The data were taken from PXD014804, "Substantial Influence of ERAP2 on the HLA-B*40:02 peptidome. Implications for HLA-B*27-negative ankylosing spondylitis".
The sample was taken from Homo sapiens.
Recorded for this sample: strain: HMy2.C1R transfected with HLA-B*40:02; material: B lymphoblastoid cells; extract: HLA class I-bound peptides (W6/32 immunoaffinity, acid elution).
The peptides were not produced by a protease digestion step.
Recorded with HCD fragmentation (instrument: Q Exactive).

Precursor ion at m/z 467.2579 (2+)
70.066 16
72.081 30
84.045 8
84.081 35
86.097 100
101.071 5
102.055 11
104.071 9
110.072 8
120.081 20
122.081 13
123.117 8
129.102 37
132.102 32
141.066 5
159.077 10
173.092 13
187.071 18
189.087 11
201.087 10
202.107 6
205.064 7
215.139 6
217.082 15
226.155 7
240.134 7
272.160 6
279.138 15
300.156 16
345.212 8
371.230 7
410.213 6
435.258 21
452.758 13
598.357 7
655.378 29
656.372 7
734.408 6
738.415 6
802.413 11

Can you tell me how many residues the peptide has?
Residues: 9.

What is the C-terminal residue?
L/I = leucine or isoleucine.

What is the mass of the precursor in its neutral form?
Taking the proton mass 1.00728 off the m/z and then multiplying by 2 gives 932.501 Da.

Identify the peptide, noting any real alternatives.
KELGGLGM(ox)L
Certainty: secure, 98%

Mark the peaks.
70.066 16 ?
72.081 30 ?
84.045 8 Imm-E-H2O
84.081 35 Imm-K-NH3
86.097 100 Imm-L/I
101.071 5 ?
102.055 11 Imm-E
104.071 9 ?
110.072 8 ?
120.081 20 ?
122.081 13 ?
123.117 8 ?
129.102 37 ?
132.102 32 y_1
141.066 5 ?
159.077 10 ?
173.092 13 ?
187.071 18 ?
189.087 11 ?
201.087 10 ?
202.107 6 ?
205.064 7 ?
215.139 6 y_2-CH4SO
217.082 15 ?
226.155 7 ?
240.134 7 b_2-H2O
272.160 6 y_3-CH4SO
279.138 15 y_2
300.156 16 internal ELG
345.212 8 ?
371.230 7 b_3
410.213 6 ?
435.258 21 precursor-CH4SO 2+
452.758 13 ?
598.357 7 b_6
655.378 29 b_7
656.372 7 ?
734.408 6 ?
738.415 6 b_8-CH4SO
802.413 11 b_8

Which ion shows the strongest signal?
You are looking at Imm-L/I at m/z 86.097, which corresponds to the immonium ion of leucine or isoleucine.

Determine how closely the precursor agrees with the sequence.
The m/z calculates to 467.2573, so the error is +1.2 ppm.